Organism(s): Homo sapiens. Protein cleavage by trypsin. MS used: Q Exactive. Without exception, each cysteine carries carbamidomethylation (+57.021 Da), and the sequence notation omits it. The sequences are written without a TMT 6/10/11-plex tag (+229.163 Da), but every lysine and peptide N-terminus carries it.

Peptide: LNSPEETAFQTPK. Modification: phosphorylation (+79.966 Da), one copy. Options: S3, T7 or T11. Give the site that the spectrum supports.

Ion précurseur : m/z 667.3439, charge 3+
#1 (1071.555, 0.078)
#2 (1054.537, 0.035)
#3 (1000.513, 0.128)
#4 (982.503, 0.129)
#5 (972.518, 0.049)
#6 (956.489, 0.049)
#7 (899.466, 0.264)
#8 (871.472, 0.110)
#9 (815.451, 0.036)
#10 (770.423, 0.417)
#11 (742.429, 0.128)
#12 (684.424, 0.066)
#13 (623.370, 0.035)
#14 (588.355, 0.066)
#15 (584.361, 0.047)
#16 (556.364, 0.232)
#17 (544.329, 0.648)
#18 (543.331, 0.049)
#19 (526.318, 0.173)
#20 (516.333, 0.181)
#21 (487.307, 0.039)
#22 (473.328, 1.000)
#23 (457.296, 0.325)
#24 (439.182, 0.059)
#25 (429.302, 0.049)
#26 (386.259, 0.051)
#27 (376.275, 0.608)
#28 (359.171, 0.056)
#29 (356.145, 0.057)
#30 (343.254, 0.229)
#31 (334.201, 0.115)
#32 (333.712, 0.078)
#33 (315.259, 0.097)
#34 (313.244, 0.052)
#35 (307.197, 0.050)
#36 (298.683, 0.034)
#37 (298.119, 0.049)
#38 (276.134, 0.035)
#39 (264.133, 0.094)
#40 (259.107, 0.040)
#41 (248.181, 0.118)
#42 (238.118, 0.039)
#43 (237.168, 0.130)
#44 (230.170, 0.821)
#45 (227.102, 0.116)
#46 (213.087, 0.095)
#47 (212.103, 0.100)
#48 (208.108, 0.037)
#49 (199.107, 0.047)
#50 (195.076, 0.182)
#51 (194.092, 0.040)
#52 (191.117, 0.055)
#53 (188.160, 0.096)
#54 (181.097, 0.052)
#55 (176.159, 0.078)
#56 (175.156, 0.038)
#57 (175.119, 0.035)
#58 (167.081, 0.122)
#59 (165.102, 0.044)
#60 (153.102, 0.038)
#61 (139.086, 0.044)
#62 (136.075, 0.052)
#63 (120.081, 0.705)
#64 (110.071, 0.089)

Supporting ion data: b(7)+ at 1000.513 and b(8)+ at 1071.555. Fit: T11, not T7. Compatible with b(3)+ at 544.329, b(5)+ at 770.423 and b(6)+ at 899.466: T11. Not compatible: S3. LNSPEETAFQT(+79.97)PK, with T11 as the site.

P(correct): 98%
Assigned peaks:
376.28	y(1)+
473.33	y(2)+
237.17	y(2)++
343.25	b(1)+
457.30	b(2)+
544.33	b(3)+
770.42	b(5)+
899.47	b(6)+
1000.51	b(7)+
1071.56	b(8)+
556.36	y(3)-H3PO4+
684.42	y(4)-H3PO4+
526.32	b(3)-H2O+
623.37	b(4)-H2O+
982.50	b(7)-H2O+
315.26	a(1)+
429.30	a(2)+
516.33	a(3)+
742.43	a(5)+
871.47	a(6)+
972.52	a(7)+
199.11	internal-PE-CO
227.10	internal-PE
276.13	internal-FQ
356.15	internal-PEE
120.08	immonium F
230.17	cleaved tag